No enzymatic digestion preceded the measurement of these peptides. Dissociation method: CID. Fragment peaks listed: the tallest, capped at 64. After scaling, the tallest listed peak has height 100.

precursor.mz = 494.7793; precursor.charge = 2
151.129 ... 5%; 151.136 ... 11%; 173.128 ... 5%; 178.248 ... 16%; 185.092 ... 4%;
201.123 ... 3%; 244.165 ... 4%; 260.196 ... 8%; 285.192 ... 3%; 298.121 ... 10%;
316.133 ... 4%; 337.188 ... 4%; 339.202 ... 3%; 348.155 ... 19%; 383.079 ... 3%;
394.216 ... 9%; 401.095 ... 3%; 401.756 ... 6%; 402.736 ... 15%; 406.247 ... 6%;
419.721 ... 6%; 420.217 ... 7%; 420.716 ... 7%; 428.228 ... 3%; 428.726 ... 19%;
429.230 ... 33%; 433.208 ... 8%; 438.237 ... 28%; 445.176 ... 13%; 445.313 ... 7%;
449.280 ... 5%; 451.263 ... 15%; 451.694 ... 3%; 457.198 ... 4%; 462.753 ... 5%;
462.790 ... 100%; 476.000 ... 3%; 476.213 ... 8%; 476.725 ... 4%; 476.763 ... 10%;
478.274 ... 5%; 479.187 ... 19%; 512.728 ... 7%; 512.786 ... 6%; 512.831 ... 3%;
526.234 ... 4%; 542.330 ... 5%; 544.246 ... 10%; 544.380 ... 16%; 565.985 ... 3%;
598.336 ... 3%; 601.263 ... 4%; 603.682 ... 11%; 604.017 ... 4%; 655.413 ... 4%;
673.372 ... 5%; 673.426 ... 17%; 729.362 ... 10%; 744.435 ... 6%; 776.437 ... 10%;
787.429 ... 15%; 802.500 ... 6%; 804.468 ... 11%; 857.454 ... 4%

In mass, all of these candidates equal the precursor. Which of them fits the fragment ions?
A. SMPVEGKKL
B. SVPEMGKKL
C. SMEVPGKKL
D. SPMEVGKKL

Answer: D (SPMEVGKKL).

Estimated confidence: confident
Explained peaks: 429.230: b8++, 673.426: y6, 544.380: y5, 402.736: y7++, 451.263: y8++, 787.429: y7-NH3, 445.176: b4, 804.468: y7, 729.362: b7, 298.121: b3-H2O, 544.246: b5, 260.196: y2, 445.313: y4, 420.716: b8-NH3++, 857.454: b8, 185.092: b2, 601.263: b6, 655.413: y6-H2O, 526.234: b5-H2O, 316.133: b3, 285.192: int VGK